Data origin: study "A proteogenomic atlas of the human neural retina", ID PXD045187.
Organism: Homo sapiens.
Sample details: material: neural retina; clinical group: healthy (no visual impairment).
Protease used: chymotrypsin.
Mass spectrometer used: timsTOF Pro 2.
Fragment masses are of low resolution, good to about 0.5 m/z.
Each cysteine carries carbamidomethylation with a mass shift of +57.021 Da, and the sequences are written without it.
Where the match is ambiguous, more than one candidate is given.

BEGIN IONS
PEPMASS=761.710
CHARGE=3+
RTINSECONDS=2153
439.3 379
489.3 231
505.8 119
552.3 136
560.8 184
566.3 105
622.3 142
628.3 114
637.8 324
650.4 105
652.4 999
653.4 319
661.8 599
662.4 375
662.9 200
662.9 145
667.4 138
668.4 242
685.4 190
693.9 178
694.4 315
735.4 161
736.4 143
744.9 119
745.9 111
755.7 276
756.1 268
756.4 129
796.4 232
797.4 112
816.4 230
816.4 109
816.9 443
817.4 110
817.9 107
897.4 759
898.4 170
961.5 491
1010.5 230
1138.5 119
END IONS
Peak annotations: 439.3 [y(3) +TRY], 552.3 [y(4) +I], 667.4 [y(5) +D], 796.4 [y(6) +E], 897.4 [y(7) +T], 1010.5 [y(8) +L], 505.8 [y(8)++], 1138.5 [y(9) +Q], 661.8 [y(11)++ +PS], 816.4 [y(14)++ +PPD], 489.3 [b(4)], 652.4 [b(5) +Y], 961.5 [b(8) +PPD], 693.9 [b(12)++], 560.8 [y(9)-H2O++], 628.3 [b(11)-H2O++], 735.4 [b(13)-H2O++], 755.7 [prec-H2O+++], 653.4 [b(5) isotope], 797.4 [y(6) isotope], 898.4 [y(7) isotope]
Possible peptides:
1. NVKFYPPDPSQLTEDITRY (99%)
Mods: none; Theoretical neutral mass: 2282.1219 Da; Explained intensity: 63%; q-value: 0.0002; From protein: Band 4.1-like protein 2 (EPB41L2, O43491); Location: 293-311; Species: Homo sapiens; Order not fixed by the main ion series: N1-F4, P6-D8, P9-S10, T17-Y19